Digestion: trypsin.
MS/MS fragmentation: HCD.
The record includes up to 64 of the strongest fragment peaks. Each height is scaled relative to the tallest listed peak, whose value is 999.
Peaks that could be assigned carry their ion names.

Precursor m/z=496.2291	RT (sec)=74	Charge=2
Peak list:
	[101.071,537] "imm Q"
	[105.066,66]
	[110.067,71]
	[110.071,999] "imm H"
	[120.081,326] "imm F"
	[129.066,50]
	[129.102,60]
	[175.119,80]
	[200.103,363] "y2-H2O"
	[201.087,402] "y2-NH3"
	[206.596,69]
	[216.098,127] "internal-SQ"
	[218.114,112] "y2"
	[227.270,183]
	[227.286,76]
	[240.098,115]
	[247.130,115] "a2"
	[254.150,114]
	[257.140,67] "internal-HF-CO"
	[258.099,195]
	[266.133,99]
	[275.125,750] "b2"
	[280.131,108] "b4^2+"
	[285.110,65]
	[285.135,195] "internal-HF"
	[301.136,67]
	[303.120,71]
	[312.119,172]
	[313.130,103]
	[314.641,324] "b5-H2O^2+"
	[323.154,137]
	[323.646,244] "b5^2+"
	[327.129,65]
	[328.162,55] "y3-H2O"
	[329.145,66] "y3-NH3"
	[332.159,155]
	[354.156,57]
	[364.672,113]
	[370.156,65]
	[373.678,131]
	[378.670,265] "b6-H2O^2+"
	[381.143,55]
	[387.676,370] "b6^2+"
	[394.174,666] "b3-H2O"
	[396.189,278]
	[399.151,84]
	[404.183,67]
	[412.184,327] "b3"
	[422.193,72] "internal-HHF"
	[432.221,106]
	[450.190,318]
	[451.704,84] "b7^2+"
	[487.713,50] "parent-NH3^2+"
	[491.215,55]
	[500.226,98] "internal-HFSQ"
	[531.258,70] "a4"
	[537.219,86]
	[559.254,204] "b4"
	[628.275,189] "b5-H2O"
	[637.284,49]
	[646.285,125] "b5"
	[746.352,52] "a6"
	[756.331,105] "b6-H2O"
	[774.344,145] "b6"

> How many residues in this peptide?
It has 8 residues.

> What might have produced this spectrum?
* HHHFSQQA, 99%

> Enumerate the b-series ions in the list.
b2, b3, b4, b5, b6 and b7.

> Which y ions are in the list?
y2.

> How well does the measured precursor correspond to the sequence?
Expected m/z 496.2283; deviation +1.6 ppm.